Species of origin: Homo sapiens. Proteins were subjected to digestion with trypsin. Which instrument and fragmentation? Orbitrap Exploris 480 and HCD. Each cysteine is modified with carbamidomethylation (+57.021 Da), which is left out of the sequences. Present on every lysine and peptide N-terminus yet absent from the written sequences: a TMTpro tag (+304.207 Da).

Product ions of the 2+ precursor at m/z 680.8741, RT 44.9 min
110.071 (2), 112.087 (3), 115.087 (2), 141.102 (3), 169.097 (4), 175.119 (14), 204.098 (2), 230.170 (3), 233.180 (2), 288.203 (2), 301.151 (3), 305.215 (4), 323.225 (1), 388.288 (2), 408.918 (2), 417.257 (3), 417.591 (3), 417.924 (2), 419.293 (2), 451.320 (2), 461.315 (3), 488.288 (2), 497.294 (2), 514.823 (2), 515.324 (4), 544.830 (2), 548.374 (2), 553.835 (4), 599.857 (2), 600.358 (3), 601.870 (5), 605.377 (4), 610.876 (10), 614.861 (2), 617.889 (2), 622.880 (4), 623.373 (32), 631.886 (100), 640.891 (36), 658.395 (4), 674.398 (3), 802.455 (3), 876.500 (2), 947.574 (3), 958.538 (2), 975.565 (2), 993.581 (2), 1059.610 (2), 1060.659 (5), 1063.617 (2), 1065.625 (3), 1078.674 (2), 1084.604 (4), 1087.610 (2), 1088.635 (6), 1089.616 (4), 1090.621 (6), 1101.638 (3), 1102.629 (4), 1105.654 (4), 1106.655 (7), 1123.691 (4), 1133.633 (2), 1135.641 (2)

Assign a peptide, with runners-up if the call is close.
1. RQS[Phospho]FAVLR (prob. 99%)

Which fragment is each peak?
112.087,R-17 immonium
175.119,y1
288.203,y2
305.215,whole tag
461.315,b1
488.288,b6-98(2+)
544.830,b7-98(2+)
605.377,y5
631.886,precursor-98(2+)
658.395,b3-98
674.398,y6-98
802.455,y7-98
876.500,b5-98
975.565,b6-98
1088.635,b7-98

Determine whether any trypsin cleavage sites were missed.
1 (after R1).